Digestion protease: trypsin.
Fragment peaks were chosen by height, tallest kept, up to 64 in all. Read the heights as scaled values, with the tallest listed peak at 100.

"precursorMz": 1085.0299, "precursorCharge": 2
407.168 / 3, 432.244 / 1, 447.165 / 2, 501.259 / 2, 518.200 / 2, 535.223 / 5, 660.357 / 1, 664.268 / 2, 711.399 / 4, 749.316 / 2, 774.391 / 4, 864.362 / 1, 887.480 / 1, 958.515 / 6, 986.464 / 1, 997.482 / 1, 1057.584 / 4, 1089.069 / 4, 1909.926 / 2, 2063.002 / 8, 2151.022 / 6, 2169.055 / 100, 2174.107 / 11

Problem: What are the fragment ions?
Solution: 432.244 y4, 660.357 y6 +DL, 774.391 y7 +N, 887.480 y8 +I, 958.515 y9 +A, 1057.584 y10 +V, 1909.926 y18, 407.168 b3 +QMF, 535.223 b5 +GA, 664.268 b6 +E, 447.165 b4-NH3, 518.200 b5-NH3

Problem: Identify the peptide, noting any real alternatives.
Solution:
1. QMFGAEGYEVVAINDLTSPK (prob. 99%)

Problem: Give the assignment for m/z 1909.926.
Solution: That's y18 at m/z 1909.926, in other words the last 18 residues (FGAEGYEVVAINDLTSPK), charge 1+.

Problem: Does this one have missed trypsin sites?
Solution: No missed sites.

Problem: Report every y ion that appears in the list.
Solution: y4, y6, y7, y8, y9, y10 and y18.